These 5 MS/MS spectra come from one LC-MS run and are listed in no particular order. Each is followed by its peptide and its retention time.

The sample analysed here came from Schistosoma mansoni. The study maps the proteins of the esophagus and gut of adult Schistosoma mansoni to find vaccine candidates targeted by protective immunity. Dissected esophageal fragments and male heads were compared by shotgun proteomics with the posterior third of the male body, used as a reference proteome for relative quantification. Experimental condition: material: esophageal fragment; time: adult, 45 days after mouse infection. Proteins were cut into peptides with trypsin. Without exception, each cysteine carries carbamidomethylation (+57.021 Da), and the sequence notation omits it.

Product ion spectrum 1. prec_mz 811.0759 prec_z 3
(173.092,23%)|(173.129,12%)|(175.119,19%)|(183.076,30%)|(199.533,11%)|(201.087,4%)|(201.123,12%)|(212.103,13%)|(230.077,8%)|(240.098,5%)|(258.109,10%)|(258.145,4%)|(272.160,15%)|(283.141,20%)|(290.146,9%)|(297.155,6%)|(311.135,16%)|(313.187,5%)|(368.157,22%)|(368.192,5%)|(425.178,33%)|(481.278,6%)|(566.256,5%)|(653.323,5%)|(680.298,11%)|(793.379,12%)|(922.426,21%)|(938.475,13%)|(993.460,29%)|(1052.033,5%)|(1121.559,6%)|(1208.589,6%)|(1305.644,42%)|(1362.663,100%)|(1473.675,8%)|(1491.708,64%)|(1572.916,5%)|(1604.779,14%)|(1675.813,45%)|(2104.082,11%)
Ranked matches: {"EAGAGGLSIAIEGPSKAEINFEDR": "99%"}
Labelled peaks: a2 173.092 | int. LS-CO 173.129 | y1 175.119 | b2-H2O 183.076 | b2 201.087 | int. LS 201.123 | b3-H2O 240.098 | b3 258.109 | int. GLS 258.145 | int. SIA 272.160 | y2 290.146 | b4-H2O 311.135 | int. PSK 313.187 | b5-H2O 368.157 | b6-H2O 425.178 | y4 566.256 | y11^2 653.323 | y5 680.298 | y6 793.379 | y7 922.426 | y17^2 938.475 | y8 993.460 | y20^2 1052.033 | y9 1121.559 | y10 1208.589 | y11 1305.644 | y12 1362.663 | y13 1491.708 | y14 1604.779 | y15 1675.813
Retention time: 56.9 min

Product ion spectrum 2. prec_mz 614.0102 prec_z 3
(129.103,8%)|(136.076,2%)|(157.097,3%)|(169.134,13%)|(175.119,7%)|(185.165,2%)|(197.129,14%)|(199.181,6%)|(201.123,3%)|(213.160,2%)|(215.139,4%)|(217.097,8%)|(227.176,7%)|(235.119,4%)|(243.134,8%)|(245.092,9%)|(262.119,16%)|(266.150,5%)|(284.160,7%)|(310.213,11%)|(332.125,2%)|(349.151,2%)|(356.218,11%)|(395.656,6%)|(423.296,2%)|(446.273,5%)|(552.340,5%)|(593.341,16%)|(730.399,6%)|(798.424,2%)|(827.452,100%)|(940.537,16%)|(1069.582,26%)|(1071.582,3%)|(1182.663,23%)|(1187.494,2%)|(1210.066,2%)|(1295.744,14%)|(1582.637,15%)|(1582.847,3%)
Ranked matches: {"FNSPVLLEIPHFASLR": "99%"}
Labelled peaks: int. PV-CO 169.134 | y1 175.119 | int. VL-CO 185.165 | int. PV 197.129 | int. LL-CO 199.181 | int. SL 201.123 | int. VL 213.160 | int. LE-CO 215.139 | int. LL 227.176 | int. PH 235.119 | int. LE 243.134 | b2-NH3 245.092 | b2 262.119 | int. SPV-H2O 266.150 | int. SPV 284.160 | int. PVL 310.213 | b3-NH3 332.125 | b3 349.151 | int. LLE 356.218 | int. PVLL 423.296 | y4 446.273 | int. PVLLE 552.340 | y5 593.341 | y6 730.399 | y7 827.452 | y8 940.537 | y9 1069.582 | y10 1182.663 | y11 1295.744
Retention time: 69.6 min

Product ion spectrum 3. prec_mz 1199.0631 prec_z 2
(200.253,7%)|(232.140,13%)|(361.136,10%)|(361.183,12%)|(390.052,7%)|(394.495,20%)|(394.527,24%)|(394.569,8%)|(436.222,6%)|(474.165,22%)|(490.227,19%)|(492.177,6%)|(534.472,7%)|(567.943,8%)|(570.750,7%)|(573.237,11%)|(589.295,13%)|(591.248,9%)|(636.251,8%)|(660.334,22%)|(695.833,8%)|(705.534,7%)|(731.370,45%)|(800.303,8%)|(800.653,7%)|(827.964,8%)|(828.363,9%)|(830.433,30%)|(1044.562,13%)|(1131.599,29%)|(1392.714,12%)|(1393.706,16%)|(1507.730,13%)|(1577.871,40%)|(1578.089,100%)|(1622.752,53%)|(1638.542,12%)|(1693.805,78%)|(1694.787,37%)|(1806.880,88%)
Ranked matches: {"SASDMVLADDNFSTIVAAVEEGR": "99%"}
Labelled peaks: y2 232.140 | b4 361.136 | y3 361.183 | b5-H2O 474.165 | y4 490.227 | b5 492.177 | b6-H2O 573.237 | y5 589.295 | b6 591.248 | y6 660.334 | y7 731.370 | y8 830.433 | y10 1044.562 | y11 1131.599 | y13 1392.714 | y13 iso1 1393.706 | y14 1507.730 | y15 1622.752 | y16 1693.805 | y17 1806.880
Retention time: 81.2 min

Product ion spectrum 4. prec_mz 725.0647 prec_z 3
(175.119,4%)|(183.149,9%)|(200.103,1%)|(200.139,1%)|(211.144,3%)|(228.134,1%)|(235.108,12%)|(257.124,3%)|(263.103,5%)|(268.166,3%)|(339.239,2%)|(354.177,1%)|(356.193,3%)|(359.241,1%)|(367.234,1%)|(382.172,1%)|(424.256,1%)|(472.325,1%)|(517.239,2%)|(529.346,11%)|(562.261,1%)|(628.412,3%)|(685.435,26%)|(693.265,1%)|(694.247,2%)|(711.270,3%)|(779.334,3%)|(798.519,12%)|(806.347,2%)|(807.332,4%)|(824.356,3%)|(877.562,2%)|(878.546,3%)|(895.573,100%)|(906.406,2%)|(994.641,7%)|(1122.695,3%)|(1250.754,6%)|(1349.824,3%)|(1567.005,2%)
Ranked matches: {"DFYGGNGIVGAQVPLGVGIALR": "99%"}
Labelled peaks: y1 175.119 | int. PL-CO 183.149 | int. AQ 200.103 | int. QV-CO 200.139 | int. PL 211.144 | int. QV 228.134 | a2 235.108 | int. GAQ 257.124 | b2 263.103 | int. PLG 268.166 | int. VGAQ 356.193 | y3 359.241 | int. VPLG 367.234 | int. PLGVG 424.256 | y4 472.325 | y5 529.346 | y6 628.412 | y7 685.435 | b7-H2O 693.265 | b7-NH3 694.247 | b7 711.270 | y8 798.519 | b8-H2O 806.347 | b8-NH3 807.332 | b8 824.356 | y9-NH3 878.546 | y9 895.573 | b9-NH3 906.406 | y10 994.641 | y11 1122.695 | y13 1250.754 | y14 1349.824
Retention time: 76.1 min

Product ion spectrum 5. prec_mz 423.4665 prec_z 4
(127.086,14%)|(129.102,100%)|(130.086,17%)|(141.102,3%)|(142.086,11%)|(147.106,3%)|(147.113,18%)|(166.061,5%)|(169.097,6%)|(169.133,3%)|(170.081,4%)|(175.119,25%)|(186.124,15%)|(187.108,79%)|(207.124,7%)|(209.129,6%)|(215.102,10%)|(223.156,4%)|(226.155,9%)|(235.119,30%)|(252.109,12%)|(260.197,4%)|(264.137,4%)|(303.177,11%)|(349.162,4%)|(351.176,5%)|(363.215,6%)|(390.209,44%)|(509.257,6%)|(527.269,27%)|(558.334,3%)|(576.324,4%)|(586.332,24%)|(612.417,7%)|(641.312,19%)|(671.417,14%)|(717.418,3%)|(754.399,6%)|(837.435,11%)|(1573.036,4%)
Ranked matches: {"DVKPHNVM[+15.9949]INHSQR": "99%"}
Labelled peaks: y1 175.119 | a2 187.108 | b2 215.102 | y4^2 264.137 | y2 303.177 | int. PHN 349.162 | int. HNV 351.176 | int. KPH 363.215 | y3 390.209 | y4-H2O 509.257 | y4 527.269 | y5 641.312 | y6 754.399 | y7-CH4SO 837.435
Retention time: 19.4 min